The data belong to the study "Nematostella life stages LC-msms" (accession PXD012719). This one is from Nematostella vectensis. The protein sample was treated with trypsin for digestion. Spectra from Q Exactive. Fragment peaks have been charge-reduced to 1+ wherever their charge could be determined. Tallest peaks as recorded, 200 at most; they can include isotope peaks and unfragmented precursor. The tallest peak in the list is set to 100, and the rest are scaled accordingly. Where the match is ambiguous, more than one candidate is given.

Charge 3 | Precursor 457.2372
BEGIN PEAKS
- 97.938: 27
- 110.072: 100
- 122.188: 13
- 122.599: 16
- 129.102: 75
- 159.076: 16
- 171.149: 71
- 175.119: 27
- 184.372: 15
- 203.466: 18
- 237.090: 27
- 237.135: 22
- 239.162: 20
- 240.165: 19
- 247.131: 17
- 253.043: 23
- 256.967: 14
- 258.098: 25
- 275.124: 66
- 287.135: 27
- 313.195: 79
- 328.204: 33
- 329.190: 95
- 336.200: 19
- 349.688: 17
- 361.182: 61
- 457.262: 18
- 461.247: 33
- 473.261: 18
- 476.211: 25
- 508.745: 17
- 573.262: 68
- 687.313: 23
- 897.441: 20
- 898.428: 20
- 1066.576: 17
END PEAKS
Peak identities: 175.119 [y(1)] | 361.182 [y(3)] | 476.211 [y(4)] | 573.262 [y(5)] | 287.135 [y(5)(2+)] | 687.313 [y(6)] | 897.441 [y(8)] | 336.200 [b(3)] | 473.261 [b(4)] | 237.135 [b(4)(2+)] | 508.745 [y(9)-H2O(2+)] | 171.149 [a(2)] | 247.131 [internal-HH-CO] | 275.124 [internal-HH] | 110.072 [imm H]
Top candidate: VVHHPLNPDGER 99%
Elemental formula: C59H92N20O18; Calculated mass: 1368.6898 Da; Error: -0.1 ppm; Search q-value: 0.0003; Order taken from the database: V1-H3, P5-L6, G10-E11